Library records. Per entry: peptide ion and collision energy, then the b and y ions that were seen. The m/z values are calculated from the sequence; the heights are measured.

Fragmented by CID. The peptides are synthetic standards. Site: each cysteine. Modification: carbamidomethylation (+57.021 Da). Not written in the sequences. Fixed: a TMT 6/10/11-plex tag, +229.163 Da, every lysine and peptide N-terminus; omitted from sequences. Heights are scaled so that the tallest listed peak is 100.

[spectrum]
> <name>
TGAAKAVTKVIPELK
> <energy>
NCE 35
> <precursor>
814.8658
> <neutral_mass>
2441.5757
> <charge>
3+
331.218(3) b1
358.231(2) y4²⁺
376.276(9) y1
444.289(2) b5²⁺
459.276(2) b3
479.808(2) b6²⁺
489.360(13) y2
529.342(3) b7²⁺
530.314(3) b4
579.866(2) b8²⁺
618.402(2) y3
642.936(7) y7²⁺
693.460(8) y8²⁺
715.455(77) y4
742.994(3) y9²⁺
758.495(43) b9²⁺
778.513(5) y10²⁺
808.029(4) b10²⁺
828.539(14) y5
864.571(100) b11²⁺
887.571(3) b5
927.608(7) y6
957.142(2) y11²⁺
958.609(4) b6
977.619(14) b13²⁺
992.661(3) y12²⁺
1028.179(3) y13²⁺
1034.161(6) b14²⁺
1056.690(8) y14²⁺
1057.677(6) b7
1158.725(3) b8
1284.865(2) y7
1385.913(3) y8
1728.135(2) b11

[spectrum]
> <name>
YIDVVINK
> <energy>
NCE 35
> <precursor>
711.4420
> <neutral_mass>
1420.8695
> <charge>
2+
376.276(10) y1
393.234(25) b1
490.319(25) y2
506.318(16) b2
603.403(33) y3
621.345(100) b3
720.413(17) b4
801.540(66) y5
819.481(31) b5
916.567(28) y6
932.565(18) b6
1029.651(23) y7
1046.608(7) b7

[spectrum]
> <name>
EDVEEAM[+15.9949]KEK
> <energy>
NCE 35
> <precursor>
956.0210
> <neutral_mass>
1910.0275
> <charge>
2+
359.213(16) b1
376.276(44) y1
474.240(100) b2
505.318(17) y2
540.828(6) y5²⁺
573.308(36) b3
605.349(10) y6²⁺
669.871(7) y7²⁺
702.351(51) b4
703.866(12) b8²⁺
719.405(97) y8²⁺
768.387(26) b9²⁺
776.918(58) y9²⁺
831.393(78) b5
862.576(29) y3
902.430(38) b6
1009.612(12) y4
1049.466(12) b7
1080.649(42) y5
1209.691(37) y6
1338.734(21) y7
1406.724(12) b8
1437.802(54) y8
1535.766(41) b9
1552.829(14) y9

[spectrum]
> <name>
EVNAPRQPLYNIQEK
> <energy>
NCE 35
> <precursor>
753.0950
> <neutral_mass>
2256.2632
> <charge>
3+
359.213(38) b1
376.276(53) y1
430.756(9) y5²⁺
448.761(41) b6²⁺
458.281(25) b2
505.318(44) y2
512.790(25) b7²⁺
561.317(3) b8²⁺
572.324(38) b3
617.356(28) y8²⁺
633.377(69) y3
643.361(66) b4
699.391(53) b10²⁺
740.414(3) b5
746.461(16) y4
756.412(50) b11²⁺
759.435(6) y10²⁺
807.962(28) y11²⁺
812.954(41) b12²⁺
843.480(34) y12²⁺
860.504(41) y5
876.983(47) b13²⁺
896.515(6) b6
900.502(56) y13²⁺
941.505(88) b14²⁺
950.036(100) y14²⁺
1023.567(22) y6
1024.574(19) b7
1136.651(3) y7
1233.704(31) y8
1234.711(25) b9
1361.763(6) y9
1397.774(6) b10
1511.817(3) b11
1624.901(6) b12

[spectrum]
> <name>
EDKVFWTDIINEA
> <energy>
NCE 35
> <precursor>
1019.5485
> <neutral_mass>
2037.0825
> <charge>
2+
474.240(8) b2
632.361(3) b6²⁺
674.336(1) y6
682.884(4) b7²⁺
740.398(100) b8²⁺
775.383(1) y7
782.932(3) y11²⁺
796.940(52) b9²⁺
831.498(4) b3
853.482(35) b10²⁺
910.503(31) b11²⁺
930.566(6) b4
961.463(6) y8
975.025(45) b12²⁺
1077.635(6) b5
1263.714(4) b6
1364.761(2) b7
1479.788(3) b8
1564.857(3) y11
1592.872(2) b9
1705.957(2) b10

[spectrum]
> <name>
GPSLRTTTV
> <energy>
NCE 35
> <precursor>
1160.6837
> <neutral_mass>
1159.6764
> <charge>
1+
384.244(1) b2
471.276(34) b3
577.330(16) y5
584.361(54) b4
690.414(25) y6
740.462(100) b5
777.446(6) y7
841.509(26) b6
874.499(41) y8
942.557(31) b7
1043.605(96) b8

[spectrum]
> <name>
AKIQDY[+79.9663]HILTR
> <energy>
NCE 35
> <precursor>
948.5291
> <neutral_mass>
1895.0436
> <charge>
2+
276.167(2) y2
301.207(2) b1
389.251(10) y3
502.335(9) y4
507.821(3) b5²⁺
629.336(3) b6²⁺
639.394(6) y5
658.465(44) b2
697.865(12) b7²⁺
754.407(12) b8²⁺
771.549(38) b3
798.429(15) y10²⁺
861.473(10) b10²⁺
882.423(83) y6
997.450(9) y7
1014.635(100) b5
1238.593(10) y9
1257.664(3) b6
1394.723(3) b7
1507.807(3) b8
1620.891(1) b9
1721.939(3) b10